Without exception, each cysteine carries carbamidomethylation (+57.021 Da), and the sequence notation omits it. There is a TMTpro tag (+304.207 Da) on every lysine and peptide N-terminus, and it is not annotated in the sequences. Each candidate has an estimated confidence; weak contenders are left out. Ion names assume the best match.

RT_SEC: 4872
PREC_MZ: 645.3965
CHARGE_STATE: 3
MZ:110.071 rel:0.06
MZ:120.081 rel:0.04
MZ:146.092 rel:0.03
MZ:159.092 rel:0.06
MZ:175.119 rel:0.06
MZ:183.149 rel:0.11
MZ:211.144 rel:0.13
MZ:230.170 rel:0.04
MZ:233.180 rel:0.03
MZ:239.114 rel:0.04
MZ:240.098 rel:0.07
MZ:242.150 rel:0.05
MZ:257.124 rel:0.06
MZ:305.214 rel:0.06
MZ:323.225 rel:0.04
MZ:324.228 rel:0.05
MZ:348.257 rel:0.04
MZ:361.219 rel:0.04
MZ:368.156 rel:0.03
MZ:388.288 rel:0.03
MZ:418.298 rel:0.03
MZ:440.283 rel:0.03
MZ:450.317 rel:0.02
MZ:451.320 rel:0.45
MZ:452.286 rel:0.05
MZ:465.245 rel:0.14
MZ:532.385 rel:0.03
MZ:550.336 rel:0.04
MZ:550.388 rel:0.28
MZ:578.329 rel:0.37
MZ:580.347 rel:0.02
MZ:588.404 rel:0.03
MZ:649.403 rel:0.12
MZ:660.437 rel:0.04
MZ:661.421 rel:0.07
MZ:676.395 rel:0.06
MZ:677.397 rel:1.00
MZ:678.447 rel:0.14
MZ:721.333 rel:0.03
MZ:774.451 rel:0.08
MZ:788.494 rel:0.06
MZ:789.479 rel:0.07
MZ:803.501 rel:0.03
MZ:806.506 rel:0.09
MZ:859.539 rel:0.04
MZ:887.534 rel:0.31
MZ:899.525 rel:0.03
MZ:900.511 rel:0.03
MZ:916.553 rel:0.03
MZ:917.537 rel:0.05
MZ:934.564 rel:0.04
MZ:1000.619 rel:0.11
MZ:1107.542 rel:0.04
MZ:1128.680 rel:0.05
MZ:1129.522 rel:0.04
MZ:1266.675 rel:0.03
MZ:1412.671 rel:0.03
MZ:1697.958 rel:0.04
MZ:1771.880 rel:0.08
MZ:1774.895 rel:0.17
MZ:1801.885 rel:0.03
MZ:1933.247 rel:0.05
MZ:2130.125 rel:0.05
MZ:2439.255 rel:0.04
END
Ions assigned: 183.149 int(PL-CO) | 211.144 int(PL) | 242.150 int(LQ) | 257.124 int(QQ) | 305.214 tag ion | 324.228 int(PLL) | 451.320 y1 | 452.286 int(PLLQ) | 465.245 b1 | 550.336 a2 | 550.388 y2 | 578.329 b2 | 580.347 int(PLLQQ) | 649.403 a3 | 660.437 y3-H2O | 661.421 y3-NH3 | 677.397 b3 | 678.447 y3 | 774.451 b4 | 788.494 y4-H2O | 789.479 y4-NH3 | 806.506 y4 | 859.539 a5 | 887.534 b5 | 917.537 y5-NH3 | 934.564 y5 | 1000.619 b6 | 1128.680 b7
Rank 1: CLVPLLQQQVK 99%
PTMs: only the fixed ones
Elemental formula: C75[13C]14H154N18[15N]4O22S
Calculated mass: 1933.1680 Da
Error: -0.2 ppm
Matched intensity: 72%
Cleavages seen: 10 of 10
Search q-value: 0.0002
Protein's organism: Rattus norvegicus
Observed mass: 1933.168 Da

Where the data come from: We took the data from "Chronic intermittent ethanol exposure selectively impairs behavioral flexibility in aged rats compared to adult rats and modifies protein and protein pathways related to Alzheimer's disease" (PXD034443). The sample was sourced from Rattus norvegicus. The sample: material: hippocampus; time: aged (70 weeks old at start); tmt mix: ethanol gavage and water gavage rats; fraction: 22. The protease here was trypsin. Data were collected on Q Exactive HF.